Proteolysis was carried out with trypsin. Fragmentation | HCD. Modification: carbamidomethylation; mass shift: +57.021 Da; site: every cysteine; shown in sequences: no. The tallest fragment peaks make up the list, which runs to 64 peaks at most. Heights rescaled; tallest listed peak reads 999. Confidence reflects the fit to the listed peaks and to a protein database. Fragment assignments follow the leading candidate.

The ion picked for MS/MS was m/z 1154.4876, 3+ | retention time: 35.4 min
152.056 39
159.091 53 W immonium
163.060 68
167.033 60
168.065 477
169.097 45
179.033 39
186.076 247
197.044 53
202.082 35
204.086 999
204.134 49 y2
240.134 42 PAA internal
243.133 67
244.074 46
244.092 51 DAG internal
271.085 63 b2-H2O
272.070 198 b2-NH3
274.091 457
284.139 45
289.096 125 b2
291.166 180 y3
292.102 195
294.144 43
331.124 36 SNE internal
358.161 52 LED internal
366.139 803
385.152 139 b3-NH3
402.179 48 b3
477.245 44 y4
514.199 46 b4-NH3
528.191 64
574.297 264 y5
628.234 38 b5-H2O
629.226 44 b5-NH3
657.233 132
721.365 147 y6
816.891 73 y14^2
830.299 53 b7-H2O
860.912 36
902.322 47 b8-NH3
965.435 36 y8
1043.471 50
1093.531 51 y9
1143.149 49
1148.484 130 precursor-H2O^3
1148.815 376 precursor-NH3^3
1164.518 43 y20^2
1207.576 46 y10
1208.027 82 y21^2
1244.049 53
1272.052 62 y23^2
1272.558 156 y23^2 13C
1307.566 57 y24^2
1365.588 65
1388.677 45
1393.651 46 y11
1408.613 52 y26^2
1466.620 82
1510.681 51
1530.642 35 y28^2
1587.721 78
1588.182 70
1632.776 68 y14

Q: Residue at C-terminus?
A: Lysine [K].

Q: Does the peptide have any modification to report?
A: No reportable modification.

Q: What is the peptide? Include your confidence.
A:
1) QCLEDSDAGASNEYDSSPAAWNKEDFPWSGK (confident, 99%)

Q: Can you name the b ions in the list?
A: b2 and b3.

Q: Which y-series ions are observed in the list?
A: y2, y3, y4, y5, y6, y8, y9, y10, y11, y14, y20, y21, y23, y24, y26 and y28.